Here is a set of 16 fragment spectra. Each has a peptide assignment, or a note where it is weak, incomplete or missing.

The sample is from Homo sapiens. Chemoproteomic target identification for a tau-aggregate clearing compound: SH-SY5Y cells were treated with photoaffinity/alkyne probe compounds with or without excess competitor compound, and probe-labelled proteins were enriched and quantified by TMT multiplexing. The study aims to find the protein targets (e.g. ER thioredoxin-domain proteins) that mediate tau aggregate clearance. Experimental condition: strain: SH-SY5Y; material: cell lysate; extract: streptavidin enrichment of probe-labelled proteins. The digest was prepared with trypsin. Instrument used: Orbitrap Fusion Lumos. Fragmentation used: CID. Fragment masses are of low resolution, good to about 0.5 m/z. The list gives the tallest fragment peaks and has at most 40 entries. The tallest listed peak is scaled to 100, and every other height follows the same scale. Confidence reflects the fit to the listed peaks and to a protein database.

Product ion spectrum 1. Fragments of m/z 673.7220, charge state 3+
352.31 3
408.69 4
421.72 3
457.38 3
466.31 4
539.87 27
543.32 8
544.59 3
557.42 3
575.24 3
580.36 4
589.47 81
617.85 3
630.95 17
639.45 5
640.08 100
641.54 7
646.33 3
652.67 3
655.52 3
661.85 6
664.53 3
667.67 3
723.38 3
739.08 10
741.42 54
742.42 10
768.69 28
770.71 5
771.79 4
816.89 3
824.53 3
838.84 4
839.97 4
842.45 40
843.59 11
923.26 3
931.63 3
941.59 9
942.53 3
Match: K[+229.1629]VM[+15.9949]VLDFVTPTPLGTR
Confidence: uncertain, 55%
Also possible: [+229.1629]-KVM[+15.9949]VLDFVTPTPLGTR - uncertain, 40%
The site of the modification is ambiguous.
Marked peaks (top candidate):
421.72 → y8 2+
457.38 → b2
539.87 → b7 2+
543.32 → y5
589.47 → b8 2+
630.95 → b9-H2O 2+
640.08 → b9 2+
723.38 → y7-H2O
739.08 → b11 2+
741.42 → y7
742.42 → y7 isotope
842.45 → y8
843.59 → y8 isotope
923.26 → b15 2+
931.63 → b6
941.59 → y9
942.53 → y9 isotope

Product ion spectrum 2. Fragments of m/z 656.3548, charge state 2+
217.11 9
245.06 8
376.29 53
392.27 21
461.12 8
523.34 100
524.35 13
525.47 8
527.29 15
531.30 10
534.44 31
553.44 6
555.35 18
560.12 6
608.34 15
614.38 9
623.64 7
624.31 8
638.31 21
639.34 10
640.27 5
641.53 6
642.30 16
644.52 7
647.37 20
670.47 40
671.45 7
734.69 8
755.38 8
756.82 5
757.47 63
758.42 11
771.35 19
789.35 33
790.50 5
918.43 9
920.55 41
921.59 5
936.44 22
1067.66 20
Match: MLFYSFFK[+229.1629]
Confidence: secure, 99%
Marked peaks:
217.11 → a2
245.06 → b2
376.29 → y1
392.27 → b3
461.12 → y5 2+
523.34 → y2
524.35 → y2 isotope
527.29 → a4
534.44 → y6 2+
555.35 → b4
624.31 → b5-H2O
642.30 → b5
647.37 → p-H2O 2+
670.47 → y3
671.45 → y3 isotope
757.47 → y4
758.42 → y4 isotope
771.35 → b6-H2O
789.35 → b6
790.50 → b6 isotope
918.43 → b7-H2O
920.55 → y5
921.59 → y5 isotope
936.44 → b7
1067.66 → y6

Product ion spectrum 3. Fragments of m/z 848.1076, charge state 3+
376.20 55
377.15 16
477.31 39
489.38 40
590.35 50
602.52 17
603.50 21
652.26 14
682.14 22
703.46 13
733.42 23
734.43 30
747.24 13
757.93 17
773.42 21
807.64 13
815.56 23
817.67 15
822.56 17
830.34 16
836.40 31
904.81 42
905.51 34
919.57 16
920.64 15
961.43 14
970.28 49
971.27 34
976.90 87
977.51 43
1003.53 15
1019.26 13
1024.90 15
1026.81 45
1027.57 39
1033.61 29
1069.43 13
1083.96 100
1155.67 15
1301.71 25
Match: AEMIIEQNTDGVNFYNILTK[+229.1629]
Confidence: probable, 90%
Marked peaks:
376.20 → y1
377.15 → y1 isotope
477.31 → y2
590.35 → y3
703.46 → y4
807.64 → y12 2+
815.56 → b7
817.67 → y5
919.57 → y14-H2O 2+
976.90 → b17 2+
1033.61 → b18 2+
1083.96 → b19 2+
1301.71 → b12

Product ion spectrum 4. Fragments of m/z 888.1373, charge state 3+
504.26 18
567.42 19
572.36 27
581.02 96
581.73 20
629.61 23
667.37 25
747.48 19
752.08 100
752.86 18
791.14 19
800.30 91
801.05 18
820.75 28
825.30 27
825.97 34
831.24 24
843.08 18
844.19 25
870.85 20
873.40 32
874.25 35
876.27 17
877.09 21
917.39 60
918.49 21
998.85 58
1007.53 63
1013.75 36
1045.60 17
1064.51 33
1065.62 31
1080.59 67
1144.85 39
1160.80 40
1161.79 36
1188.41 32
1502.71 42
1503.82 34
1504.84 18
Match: K[+229.1629]QFLPVAFPVGNAFSYYQSNR
Confidence: probable, 90%
Marked peaks:
504.26 → y4
581.02 → b8 2+
629.61 → b9 2+
667.37 → y5
752.08 → y13 2+
791.14 → b13-H2O 2+
800.30 → b13 2+
825.30 → y14 2+
873.40 → b14 2+
917.39 → y7
918.49 → y7 isotope
998.85 → b16 2+
1013.75 → b7
1064.51 → y8
1160.80 → b8
1161.79 → b8 isotope
1502.71 → y13
1503.82 → y13 isotope

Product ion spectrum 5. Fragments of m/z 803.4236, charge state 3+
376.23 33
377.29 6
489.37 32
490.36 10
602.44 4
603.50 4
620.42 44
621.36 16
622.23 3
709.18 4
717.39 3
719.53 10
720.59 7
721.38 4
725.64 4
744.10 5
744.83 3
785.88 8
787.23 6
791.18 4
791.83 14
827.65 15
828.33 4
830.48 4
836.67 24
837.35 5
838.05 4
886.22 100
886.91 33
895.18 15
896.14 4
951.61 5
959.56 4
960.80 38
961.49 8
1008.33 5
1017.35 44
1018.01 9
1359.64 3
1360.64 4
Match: LSAASTWLEDEGVGATTVMLK[+229.1629]
Confidence: probable, 90%
Marked peaks:
376.23 → y1
377.29 → y1 isotope
489.37 → y2
490.36 → y2 isotope
620.42 → y3
621.36 → y3 isotope
709.18 → b14 2+
717.39 → b7
719.53 → y4
725.64 → y12 2+
785.88 → b16-H2O 2+
830.48 → b8
836.67 → b17-H2O 2+
886.22 → b18-H2O 2+
895.18 → b18 2+
951.61 → b19-H2O 2+
959.56 → b9
960.80 → b19 2+
1017.35 → b20 2+
1359.64 → b13

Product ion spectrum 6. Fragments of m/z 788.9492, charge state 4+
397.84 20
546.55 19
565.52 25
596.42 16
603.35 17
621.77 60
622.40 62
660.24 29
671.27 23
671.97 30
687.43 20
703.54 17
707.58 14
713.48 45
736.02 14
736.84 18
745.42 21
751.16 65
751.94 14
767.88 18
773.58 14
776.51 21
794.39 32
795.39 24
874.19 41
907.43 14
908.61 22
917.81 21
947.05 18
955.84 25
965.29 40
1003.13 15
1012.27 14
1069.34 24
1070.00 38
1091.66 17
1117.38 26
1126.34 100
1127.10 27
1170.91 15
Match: [+229.1629]-AVFLLQNNLVELYSLNPSLPTPQPVR as its M+1 isotope
Confidence: probable, 90%
Marked peaks:
397.84 → y7 2+
546.55 → y10 2+
565.52 → b8 2+
596.42 → y5
603.35 → y11 2+
660.24 → b4 or y12 2+
703.54 → y13 2+
773.58 → b5
794.39 → y7
874.19 → b13 2+
907.43 → y8
908.61 → b14-H2O 2+
917.81 → b14 2+
955.84 → y17 2+
965.29 → b15-H2O 2+
1003.13 → y18-H2O 2+
1012.27 → y18 2+
1069.34 → y19 2+
1091.66 → y10
1126.34 → y20 2+
1170.91 → b19-H2O 2+

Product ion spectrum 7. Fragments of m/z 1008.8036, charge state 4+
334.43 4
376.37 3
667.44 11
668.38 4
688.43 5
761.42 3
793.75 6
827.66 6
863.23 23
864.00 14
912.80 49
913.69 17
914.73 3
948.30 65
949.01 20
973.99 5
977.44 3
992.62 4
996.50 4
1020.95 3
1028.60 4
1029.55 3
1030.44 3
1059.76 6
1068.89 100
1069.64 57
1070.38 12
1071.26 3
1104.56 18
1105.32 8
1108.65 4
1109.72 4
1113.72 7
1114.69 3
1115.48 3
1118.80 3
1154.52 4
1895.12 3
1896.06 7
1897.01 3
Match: [+229.1629]-TVLGPDTAEPATAEAAVAPPDAGLPLPGLPAEGSPPPK[+229.1629] as its M+2 isotope
Confidence: uncertain, 60%
Marked peaks:
334.43 → y4 2+
376.37 → y1
667.44 → y4
668.38 → y4 isotope
688.43 → y12 2+
827.66 → b15 2+
863.23 → b16 2+
912.80 → b17 2+
948.30 → b18 2+
996.50 → b19 2+
1059.76 → y20-H2O 2+
1068.89 → y20 2+
1104.56 → y21 2+
1108.65 → y9
1113.72 → b9
1114.69 → b9 isotope
1895.12 → b18

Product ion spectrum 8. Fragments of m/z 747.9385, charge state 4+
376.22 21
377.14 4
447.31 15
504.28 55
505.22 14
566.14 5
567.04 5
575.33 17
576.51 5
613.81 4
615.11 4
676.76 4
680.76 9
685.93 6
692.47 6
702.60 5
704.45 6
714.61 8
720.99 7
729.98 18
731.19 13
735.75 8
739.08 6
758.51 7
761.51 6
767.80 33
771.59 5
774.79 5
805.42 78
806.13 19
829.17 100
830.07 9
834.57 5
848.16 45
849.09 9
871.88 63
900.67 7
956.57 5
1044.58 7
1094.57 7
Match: [+229.1629]-GTLMELGISPIVTSGLIM[+15.9949]QLLAGAK[+229.1629] as its M+1 isotope
Confidence: probable, 90%
Marked peaks:
376.22 → y1
377.14 → y1 isotope
447.31 → y2
504.28 → y3
505.22 → y3 isotope
575.33 → y4
576.51 → y4 isotope
720.99 → b12 2+
761.51 → b5
771.59 → b13 2+
806.13 → b14-H2O 2+
834.57 → b15-H2O 2+
956.57 → b17 2+
1044.58 → b8

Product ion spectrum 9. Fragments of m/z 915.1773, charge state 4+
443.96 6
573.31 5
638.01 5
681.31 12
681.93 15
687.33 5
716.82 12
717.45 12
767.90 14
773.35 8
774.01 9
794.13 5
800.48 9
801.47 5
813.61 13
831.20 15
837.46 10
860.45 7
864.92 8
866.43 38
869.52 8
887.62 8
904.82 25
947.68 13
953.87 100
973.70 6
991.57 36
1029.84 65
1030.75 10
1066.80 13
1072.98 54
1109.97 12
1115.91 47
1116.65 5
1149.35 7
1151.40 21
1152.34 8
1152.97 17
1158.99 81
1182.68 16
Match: LAEEEDLFDSAHPEEGDLDLASESTAHAQSSK[+229.1629]
Confidence: secure, 99%
Marked peaks:
443.96 → y6 2+
573.31 → y9 2+
638.01 → y10 2+
681.31 → y11 2+
687.33 → b6
716.82 → y12 2+
767.90 → y20 3+
773.35 → y13 2+
800.48 → b7
801.47 → b7 isotope
813.61 → y21 3+
831.20 → y14 2+ or y22-H2O 3+
837.46 → y22 3+
866.43 → y23 3+
869.52 → y6-NH3
887.62 → y15 2+
904.82 → y24 3+
947.68 → b8 or y25-H2O 3+
953.87 → y25 3+
973.70 → y17 2+
991.57 → y26 3+
1029.84 → y27 3+
1072.98 → y28 3+
1115.91 → y29 3+
1151.40 → y20 2+
1158.99 → y30 3+

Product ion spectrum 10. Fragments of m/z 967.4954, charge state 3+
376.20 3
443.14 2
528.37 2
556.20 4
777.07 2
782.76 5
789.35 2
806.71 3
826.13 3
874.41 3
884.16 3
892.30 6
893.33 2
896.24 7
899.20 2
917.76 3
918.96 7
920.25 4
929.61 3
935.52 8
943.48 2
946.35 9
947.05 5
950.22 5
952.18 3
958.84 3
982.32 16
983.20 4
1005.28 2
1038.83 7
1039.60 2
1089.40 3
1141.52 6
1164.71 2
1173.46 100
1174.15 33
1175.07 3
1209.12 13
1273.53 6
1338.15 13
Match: IIEEAPATIATPAVFEHM[+15.9949]EQC[+57.0215]AVK[+229.1629]
Confidence: probable, 90%
Marked peaks:
376.20 → y1
556.20 → b5
946.35 → y14 2+ or y6-NH3
982.32 → y15 2+
1038.83 → y16 2+
1173.46 → y19 2+
1338.15 → y22 2+

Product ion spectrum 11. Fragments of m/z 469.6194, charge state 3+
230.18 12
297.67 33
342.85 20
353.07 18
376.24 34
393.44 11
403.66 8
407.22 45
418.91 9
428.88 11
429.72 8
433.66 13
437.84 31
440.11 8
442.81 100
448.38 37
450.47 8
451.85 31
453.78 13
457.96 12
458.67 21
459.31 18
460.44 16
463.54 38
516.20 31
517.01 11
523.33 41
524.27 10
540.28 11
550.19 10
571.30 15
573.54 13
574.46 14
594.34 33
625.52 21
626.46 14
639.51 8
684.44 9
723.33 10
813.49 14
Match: K[+229.1629]AAALEAM[+15.9949]K[+229.1629]
Confidence: favoured, 80%
Also possible: [+229.1629]-KAAALEAM[+15.9949]K[+229.1629] - outside chance, 15%
The site of the modification is ambiguous.
Marked peaks (top candidate):
297.67 → y3 2+
342.85 → b5 2+
376.24 → y1
407.22 → b6 2+
418.91 → y5 2+
442.81 → b7 2+
463.54 → p-H2O 3+
516.20 → b8 2+
523.33 → y2
524.27 → y2 isotope
571.30 → b4
594.34 → y3
684.44 → b5
723.33 → y4
813.49 → b6

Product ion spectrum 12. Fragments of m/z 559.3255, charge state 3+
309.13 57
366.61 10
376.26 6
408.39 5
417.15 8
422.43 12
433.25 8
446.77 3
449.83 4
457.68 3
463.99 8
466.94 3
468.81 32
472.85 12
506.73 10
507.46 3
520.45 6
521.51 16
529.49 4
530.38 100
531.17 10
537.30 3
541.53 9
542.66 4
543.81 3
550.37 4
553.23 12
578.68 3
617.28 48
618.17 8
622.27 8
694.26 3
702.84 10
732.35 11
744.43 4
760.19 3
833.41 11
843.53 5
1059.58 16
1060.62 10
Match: K[+229.1629]VTGEVTDPSGK[+229.1629]
Confidence: uncertain, 55%
Also possible: [+229.1629]-KVTGEVTDPSGK[+229.1629] - uncertain, 40%
The site of the modification is ambiguous.
Marked peaks (top candidate):
309.13 → y4 2+
366.61 → y5 2+
376.26 → y1
408.39 → y6-H2O 2+
417.15 → y6 2+
422.43 → b6 2+
433.25 → y2
463.99 → b7-H2O 2+
466.94 → y7 2+
472.85 → b7 2+
520.45 → y3
521.51 → b8-H2O 2+
530.38 → a3 or b8 2+
553.23 → p-H2O 3+
578.68 → b9 2+
617.28 → y4
618.17 → y4 isotope
622.27 → b10 2+
732.35 → y5
744.43 → b5
833.41 → y6
843.53 → b6
1059.58 → b8
1060.62 → b8 isotope

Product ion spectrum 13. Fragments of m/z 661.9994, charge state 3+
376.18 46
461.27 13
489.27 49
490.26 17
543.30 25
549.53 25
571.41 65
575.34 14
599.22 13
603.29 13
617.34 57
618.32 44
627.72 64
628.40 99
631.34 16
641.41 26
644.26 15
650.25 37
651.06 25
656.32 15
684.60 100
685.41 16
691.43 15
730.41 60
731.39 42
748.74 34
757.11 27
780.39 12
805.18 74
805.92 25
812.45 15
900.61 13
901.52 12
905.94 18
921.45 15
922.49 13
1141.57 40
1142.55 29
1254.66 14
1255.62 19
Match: [+229.1629]-N[+0.9840]TDGSTDYGILQINSR
Confidence: probable, 95%
Marked peaks:
376.18 → y3
461.27 → b7 2+
489.27 → y4
490.26 → y4 isotope
571.41 → b9 2+
617.34 → y5
627.72 → b10 2+
631.34 → y11-H2O 2+
656.32 → p-H2O 3+
684.60 → b11 2+
730.41 → y6
748.74 → b12 2+
805.18 → b13 2+
900.61 → y8
905.94 → b15 2+
921.45 → b7
1141.57 → b9
1142.55 → b9 isotope
1254.66 → b10

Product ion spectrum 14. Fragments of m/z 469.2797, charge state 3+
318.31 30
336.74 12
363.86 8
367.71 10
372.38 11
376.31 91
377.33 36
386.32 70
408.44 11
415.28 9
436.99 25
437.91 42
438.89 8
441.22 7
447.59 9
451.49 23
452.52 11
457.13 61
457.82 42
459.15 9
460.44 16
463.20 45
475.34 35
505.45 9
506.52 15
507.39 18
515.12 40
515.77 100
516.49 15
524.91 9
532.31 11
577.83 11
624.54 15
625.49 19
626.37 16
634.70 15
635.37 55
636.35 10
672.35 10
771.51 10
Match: K[+229.1629]GQEVC[+57.0215]VK[+229.1629]
Confidence: favoured, 65%
Also possible: [+229.1629]-KGQEVC[+57.0215]VK[+229.1629] - outside chance, 20%
The site of the modification is ambiguous.
Marked peaks (top candidate):
318.31 → y3 2+
336.74 → b4 2+
367.71 → y4 2+
376.31 → y1
386.32 → b5 2+
415.28 → b2
475.34 → y2
515.77 → b7 2+
524.91 → y7 2+
635.37 → y3
636.35 → y3 isotope
672.35 → b4
771.51 → b5

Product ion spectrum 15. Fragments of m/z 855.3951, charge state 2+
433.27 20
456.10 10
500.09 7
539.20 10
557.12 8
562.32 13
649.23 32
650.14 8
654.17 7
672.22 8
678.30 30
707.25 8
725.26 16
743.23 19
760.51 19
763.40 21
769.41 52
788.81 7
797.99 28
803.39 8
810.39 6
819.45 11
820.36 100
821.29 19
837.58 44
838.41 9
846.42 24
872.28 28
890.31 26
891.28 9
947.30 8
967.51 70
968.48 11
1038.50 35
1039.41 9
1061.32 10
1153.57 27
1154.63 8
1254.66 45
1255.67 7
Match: DGPGETDAFGNSEGK[+229.1629]
Confidence: secure, 99%
Marked peaks:
433.27 → y2
456.10 → b5
539.20 → b6-H2O
557.12 → b6
562.32 → y3
649.23 → y4
650.14 → y4 isotope
654.17 → b7-H2O
672.22 → b7
725.26 → b8-H2O
743.23 → b8
760.51 → y13-H2O 2+
763.40 → y5
769.41 → y13 2+
788.81 → y14-H2O 2+
797.99 → y14 2+
803.39 → y6-NH3
820.36 → y6
821.29 → y6 isotope
846.42 → p-H2O 2+
872.28 → b9-H2O
890.31 → b9
891.28 → b9 isotope
947.30 → b10
967.51 → y7
968.48 → y7 isotope
1038.50 → y8
1039.41 → y8 isotope
1061.32 → b11
1153.57 → y9
1154.63 → y9 isotope
1254.66 → y10
1255.67 → y10 isotope

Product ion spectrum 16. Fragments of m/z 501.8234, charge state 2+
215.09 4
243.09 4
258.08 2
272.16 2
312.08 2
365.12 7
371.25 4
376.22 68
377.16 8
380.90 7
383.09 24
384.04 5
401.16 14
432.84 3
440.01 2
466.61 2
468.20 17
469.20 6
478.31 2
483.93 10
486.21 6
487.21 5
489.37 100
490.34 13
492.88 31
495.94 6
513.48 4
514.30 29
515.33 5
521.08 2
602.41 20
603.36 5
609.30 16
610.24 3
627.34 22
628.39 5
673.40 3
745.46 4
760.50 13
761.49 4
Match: EISAILK[+229.1629]
Confidence: secure, 98%
Marked peaks:
215.09 → a2
243.09 → b2
312.08 → b3-H2O
376.22 → y1
377.16 → y1 isotope
383.09 → b4-H2O
384.04 → b4-H2O isotope
401.16 → b4
489.37 → y2
490.34 → y2 isotope
492.88 → p-H2O 2+
514.30 → b5
515.33 → b5 isotope
602.41 → y3
603.36 → y3 isotope
609.30 → b6-H2O
610.24 → b6-H2O isotope
627.34 → b6
628.39 → b6 isotope
673.40 → y4
760.50 → y5
761.49 → y5 isotope